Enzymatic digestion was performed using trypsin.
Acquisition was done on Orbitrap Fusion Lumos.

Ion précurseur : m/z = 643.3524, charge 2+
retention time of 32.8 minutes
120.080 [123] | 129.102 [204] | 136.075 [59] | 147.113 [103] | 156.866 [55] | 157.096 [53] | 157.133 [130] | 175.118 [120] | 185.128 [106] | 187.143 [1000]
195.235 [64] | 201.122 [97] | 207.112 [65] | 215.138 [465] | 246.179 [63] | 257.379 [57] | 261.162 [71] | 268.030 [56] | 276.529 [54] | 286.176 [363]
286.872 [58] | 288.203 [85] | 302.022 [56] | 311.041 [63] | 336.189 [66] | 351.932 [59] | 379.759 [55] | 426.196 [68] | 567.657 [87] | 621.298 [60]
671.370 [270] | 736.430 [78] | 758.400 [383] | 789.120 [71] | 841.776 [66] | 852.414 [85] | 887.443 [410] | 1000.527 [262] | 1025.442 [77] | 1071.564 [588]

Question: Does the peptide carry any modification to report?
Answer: No.

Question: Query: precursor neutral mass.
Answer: 1284.690 Da, calculated as (m/z − 1.00728) × 2.

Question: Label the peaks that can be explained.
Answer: 129.102 y1-H2O | 147.113 y1 | 157.133 internal LA-CO | 185.128 internal LA | 187.143 a2 | 215.138 b2 | 246.179 y2 | 286.176 b3 | 336.189 y6(2+) | 426.196 internal PQEA | 671.370 y6 | 758.400 y7 | 887.443 y8 | 1000.527 y9 | 1071.564 y10

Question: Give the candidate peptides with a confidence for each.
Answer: TLALESPQEAVK
Reliability: 0.99
Runners-up: none